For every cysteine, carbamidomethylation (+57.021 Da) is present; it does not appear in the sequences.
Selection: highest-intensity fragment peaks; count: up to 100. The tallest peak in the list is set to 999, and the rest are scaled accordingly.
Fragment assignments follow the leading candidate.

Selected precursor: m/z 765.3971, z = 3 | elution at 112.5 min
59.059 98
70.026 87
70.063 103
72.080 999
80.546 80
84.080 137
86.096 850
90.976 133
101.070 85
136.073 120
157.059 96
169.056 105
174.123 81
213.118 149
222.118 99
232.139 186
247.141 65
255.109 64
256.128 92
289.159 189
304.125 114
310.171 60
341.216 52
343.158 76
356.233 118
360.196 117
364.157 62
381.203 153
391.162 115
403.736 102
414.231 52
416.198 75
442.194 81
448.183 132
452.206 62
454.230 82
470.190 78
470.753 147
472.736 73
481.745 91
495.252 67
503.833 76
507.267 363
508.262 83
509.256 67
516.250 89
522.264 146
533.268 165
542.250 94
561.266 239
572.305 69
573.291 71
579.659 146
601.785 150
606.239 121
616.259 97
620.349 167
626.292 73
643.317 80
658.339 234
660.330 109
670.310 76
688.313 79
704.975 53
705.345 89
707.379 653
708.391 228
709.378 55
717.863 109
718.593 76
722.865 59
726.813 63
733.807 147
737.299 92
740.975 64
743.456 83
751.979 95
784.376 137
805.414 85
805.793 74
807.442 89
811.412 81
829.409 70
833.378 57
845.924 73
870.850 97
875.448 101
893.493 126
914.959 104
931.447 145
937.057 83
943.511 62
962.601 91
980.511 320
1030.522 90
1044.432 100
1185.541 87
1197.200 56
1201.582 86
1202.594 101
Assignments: {"232.139": "y2 +GR", "289.159": "y3 +G", "360.196": "y4 +A", "507.267": "y5 +F", "620.349": "y6 +L", "707.379": "y7 +S", "403.736": "y8 2+ +V", "893.493": "y9 +S", "980.511": "y10 +S", "391.162": "b3 +FDQ", "448.183": "b4 +G", "561.266": "b5 +I", "660.330": "b6 +V", "931.447": "b9 +DGV", "1030.522": "b10 +V", "1201.582": "b12 +NG", "943.511": "y20-H2O 2+", "643.317": "b6-NH3", "533.268": "a5", "72.080": "V immonium", "86.096": "L/I immonium", "101.070": "Q immonium", "1202.594": "b12 13C"}
Interpretation: FDQGIVDGVVNGISSVSLFAGGR
ID confidence: 0.99
Formula: C101H160N28O33; Theoretical neutral mass: 2293.1703 Da; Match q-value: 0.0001; Species: Haloferax mediterranei; Precursor neutral mass: 2293.169 Da

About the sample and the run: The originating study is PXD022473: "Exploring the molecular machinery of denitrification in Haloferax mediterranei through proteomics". The sample under study is from Haloferax mediterranei ATCC 33500. Sample details: strain: R-4 (ATCC 33500); material: membrane fraction (detergent micelles); genotype: wild type; treatment: anaerobic with 50 mM nitrate (denitrifying); time: 6 days anaerobic incubation; medium: 20% salt water with 0.5% yeast extract; extract: Triton X-100 solubilised membrane proteins; method: reversed-phase peptide LC, positive ESI QTOF, Auto MS/MS. Proteins were digested with trypsin. Fragmentation | CID.